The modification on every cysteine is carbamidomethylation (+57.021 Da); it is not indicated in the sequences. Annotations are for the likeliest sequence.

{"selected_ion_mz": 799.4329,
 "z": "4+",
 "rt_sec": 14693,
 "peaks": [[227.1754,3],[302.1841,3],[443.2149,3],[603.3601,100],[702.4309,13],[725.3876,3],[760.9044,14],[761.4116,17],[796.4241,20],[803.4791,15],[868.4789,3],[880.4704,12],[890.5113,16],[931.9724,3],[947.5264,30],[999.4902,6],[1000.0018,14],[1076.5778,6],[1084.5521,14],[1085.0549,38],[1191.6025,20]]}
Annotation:
mz,ion
603.3601,y(5)
302.1841,y(5)(2+)
702.4309,y(6) +V
803.4791,y(7) +T
890.5113,y(8) +S
947.5264,y(9) +G
1076.5778,y(10) +E
1191.6025,y(11) +D
880.4704,y(25)(3+)
443.2149,b(4)
868.4789,b(8)
725.3876,b(13)(2+)
760.9044,b(14)(2+) +A
796.4241,b(15)(2+) +A
227.1754,internal LL
761.4116,b(14)(2+) 13C
Candidate: IAEELGVRPQQVEAAVSLLDEGSTVPFIAR
Posterior probability: 90%
Modifications: none | Chemical formula: C141H232N38O46 | Calculated mass: 3193.6983 Da | Precursor error: +1.3 ppm | Share of listed intensity explained: 79% | Backbone bonds with an ion: 13 of 29 | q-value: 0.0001 | Observed mass: 3193.702 Da | Stretches of unproven order: I1-E4, G6-R8, P9-E13, V16-L19, P26-R30

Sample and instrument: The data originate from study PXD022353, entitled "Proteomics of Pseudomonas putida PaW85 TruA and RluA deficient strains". The sample derives from Pseudomonas putida KT2440. Experimental condition: strain: PaW85 (KT2440 isogenic); material: whole cells; genotype: wild type; medium: M9 glucose + casamino acids; time: mid-log phase. The protein sample was treated with trypsin for digestion. Instrument of acquisition: LTQ Orbitrap XL.